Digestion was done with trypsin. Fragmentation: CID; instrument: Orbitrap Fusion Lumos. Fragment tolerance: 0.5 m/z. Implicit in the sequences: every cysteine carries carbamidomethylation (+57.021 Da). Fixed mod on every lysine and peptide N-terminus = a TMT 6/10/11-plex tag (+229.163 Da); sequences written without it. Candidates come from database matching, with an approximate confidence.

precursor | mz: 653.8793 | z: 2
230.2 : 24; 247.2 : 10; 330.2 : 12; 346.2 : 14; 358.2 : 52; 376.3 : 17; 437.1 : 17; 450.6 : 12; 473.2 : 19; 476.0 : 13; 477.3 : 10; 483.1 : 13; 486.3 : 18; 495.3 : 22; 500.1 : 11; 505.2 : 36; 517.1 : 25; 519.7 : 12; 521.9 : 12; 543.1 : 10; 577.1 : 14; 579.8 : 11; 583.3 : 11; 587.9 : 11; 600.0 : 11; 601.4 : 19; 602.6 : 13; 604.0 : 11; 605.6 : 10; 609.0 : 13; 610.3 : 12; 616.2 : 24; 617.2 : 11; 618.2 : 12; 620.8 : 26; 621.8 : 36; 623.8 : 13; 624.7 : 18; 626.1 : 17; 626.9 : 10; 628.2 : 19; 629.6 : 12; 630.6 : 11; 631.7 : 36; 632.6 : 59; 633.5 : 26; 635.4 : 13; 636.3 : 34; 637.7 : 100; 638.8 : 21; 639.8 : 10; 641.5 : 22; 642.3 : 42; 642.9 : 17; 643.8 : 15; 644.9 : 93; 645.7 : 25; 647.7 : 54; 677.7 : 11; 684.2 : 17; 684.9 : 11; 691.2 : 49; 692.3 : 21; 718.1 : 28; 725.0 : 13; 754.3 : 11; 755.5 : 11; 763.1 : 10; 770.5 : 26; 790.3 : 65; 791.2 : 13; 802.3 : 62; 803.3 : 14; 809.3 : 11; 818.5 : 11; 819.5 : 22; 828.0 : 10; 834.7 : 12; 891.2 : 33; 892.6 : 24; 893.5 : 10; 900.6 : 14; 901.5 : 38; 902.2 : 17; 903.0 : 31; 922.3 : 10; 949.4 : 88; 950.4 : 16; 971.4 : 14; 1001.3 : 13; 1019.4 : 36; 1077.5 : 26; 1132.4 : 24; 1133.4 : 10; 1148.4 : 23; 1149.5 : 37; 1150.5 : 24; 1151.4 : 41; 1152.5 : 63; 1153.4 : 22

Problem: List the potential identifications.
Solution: QFWVTQLR (confidence 99%)

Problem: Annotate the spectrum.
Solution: 517.1 -> y4, 616.2 -> y5, 802.3 -> y6, 949.4 -> y7, 358.2 -> b1, 505.2 -> b2, 691.2 -> b3, 790.3 -> b4, 891.2 -> b5, 1019.4 -> b6, 1132.4 -> b7, 500.1 -> y4-17, 477.3 -> a2, 644.9 -> precursor-18^2, 617.2 -> y5 13C, 692.3 -> b3 13C, 791.2 -> b4 13C, 803.3 -> y6 13C, 950.4 -> y7 13C, 1133.4 -> b7 13C

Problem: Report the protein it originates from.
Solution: Oxysterol-binding protein-related protein 10 (OSBPL10, Q9BXB5), residues 160 to 167.

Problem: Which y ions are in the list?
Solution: y4, y5, y6 and y7.

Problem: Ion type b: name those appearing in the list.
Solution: b1, b2, b3, b4, b5, b6 and b7.